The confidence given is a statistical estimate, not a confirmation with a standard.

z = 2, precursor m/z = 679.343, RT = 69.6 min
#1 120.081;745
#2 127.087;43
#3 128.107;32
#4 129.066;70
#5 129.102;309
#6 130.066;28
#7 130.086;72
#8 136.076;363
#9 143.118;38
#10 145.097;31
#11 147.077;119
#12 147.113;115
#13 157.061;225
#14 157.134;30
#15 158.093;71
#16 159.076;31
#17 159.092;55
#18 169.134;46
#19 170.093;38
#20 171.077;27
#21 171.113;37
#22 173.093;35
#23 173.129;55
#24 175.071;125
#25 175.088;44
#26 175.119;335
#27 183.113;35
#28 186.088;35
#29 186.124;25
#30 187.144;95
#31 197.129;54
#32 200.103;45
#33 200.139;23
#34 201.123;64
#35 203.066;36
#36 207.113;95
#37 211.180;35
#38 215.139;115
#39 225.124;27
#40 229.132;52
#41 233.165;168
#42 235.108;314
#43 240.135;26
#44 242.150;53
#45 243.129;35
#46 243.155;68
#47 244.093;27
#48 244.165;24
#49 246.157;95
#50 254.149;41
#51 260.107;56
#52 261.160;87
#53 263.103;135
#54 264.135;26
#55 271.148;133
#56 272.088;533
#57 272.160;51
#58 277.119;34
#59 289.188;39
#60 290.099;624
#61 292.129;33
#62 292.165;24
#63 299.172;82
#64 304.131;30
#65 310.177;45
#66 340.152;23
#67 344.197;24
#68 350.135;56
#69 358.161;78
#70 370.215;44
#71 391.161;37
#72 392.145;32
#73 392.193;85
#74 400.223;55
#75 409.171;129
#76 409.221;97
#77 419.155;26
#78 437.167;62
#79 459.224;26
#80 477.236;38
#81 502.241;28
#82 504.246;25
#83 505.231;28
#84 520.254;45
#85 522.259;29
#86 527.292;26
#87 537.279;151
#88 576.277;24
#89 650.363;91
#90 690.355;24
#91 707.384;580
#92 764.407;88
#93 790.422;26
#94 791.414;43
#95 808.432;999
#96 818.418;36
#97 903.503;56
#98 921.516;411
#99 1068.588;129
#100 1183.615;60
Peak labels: 120.081: imm. F, 136.076: imm. Y, 143.118: int(GL-CO), 147.077: a2, 157.061: b2-H2O, 158.093: y1-NH3, 159.076: int(TG), 171.113: int(GL), 175.071: b2, 175.119: y1, 187.144: int(LT-CO), 197.129: int(LT-H2O), 203.066: int(SD), 207.113: int(YA-CO), 215.139: int(LT), 229.132: y2-NH3, 233.165: int(FL-CO), 235.108: int(YA), 242.150: int(LQ), 246.157: y2, 254.149: int(LTG-H2O), 261.160: int(FL), 263.103: int(DF), 264.135: int(QY-CO), 272.088: b3-H2O, 272.160: int(LTG), 290.099: b3, 292.129: int(QY), 299.172: int(GLQ), 350.135: int(SDF), 392.193: y3-NH3, 400.223: int(TGLQ), 409.171: a4, 409.221: y3, 419.155: b4-H2O, 437.167: b4, 477.236: int(DFLT), 520.254: y4-NH3, 537.279: y4, 650.363: y5, 690.355: y6-NH3, 707.384: y6, 790.422: y7-H2O, 791.414: y7-NH3, 808.432: y7, 903.503: y8-H2O, 921.516: y8, 1068.588: y9, 1183.615: y10
Sequence: SSDFLTGLQYAR (prob. 99%)
Mods: none; Theoretical neutral mass: 1356.6674 Da; Matched intensity: 77%; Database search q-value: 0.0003; Source protein: VWFA domain-containing protein (TDE_2694, Q73J82); Protein's organism: Treponema denticola; Neutral mass: 1356.671 Da

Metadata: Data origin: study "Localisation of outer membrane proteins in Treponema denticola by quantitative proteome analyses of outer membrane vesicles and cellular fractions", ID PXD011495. The biological source of the sample is Treponema denticola ATCC 35405. Recorded for this sample: strain: ATCC 35405. The enzyme used for digestion was trypsin. Measured on Q Exactive (HCD).